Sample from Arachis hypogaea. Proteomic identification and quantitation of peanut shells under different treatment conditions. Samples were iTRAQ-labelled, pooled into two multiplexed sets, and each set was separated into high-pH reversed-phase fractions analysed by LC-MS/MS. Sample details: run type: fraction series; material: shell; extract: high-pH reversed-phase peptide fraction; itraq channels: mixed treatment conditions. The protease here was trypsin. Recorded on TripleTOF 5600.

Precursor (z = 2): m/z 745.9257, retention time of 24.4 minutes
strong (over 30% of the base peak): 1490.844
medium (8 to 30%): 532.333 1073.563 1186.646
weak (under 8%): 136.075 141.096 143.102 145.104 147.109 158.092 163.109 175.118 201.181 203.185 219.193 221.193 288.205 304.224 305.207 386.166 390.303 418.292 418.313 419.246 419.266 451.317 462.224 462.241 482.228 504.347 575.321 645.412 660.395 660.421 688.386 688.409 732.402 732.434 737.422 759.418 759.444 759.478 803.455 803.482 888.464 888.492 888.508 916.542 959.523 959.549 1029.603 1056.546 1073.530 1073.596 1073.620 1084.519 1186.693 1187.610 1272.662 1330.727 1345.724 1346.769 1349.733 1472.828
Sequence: [iTRAQ8plex]-INAEALLASER
Reliability: 99%
Mods: an iTRAQ 8-plex tag on the N-terminus
Formula: C57[13C]7H111N18[15N]O21
Calculated mass: 1489.8407 Da
Precursor mass error: -2.6 ppm
Explained intensity: 56%
Cleavages seen: 8 of 10
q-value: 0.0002
Neutral mass: 1489.837 Da
Order taken from the database: A8-E10
Fragment matches: 175.118 [y1 +R]; 462.224 [y4 +ASE]; 575.321 [y5 +L]; 688.409 [y6 +L]; 759.444 [y7 +A]; 888.492 [y8 +E]; 959.523 [y9 +A]; 1073.563 [y10 +N]; 418.292 [b1 +[iTRAQ8plex]-I]; 532.333 [b2 +N]; 803.455 [b5 +AEA]; 916.542 [b6 +L]; 158.092 [y1-17]; 1056.546 [y10-17]; 390.303 [a1]; 504.347 [a2]; 737.422 [precursor-17(2+)]; 1490.844 [precursor]; 386.166 [int. NAEA]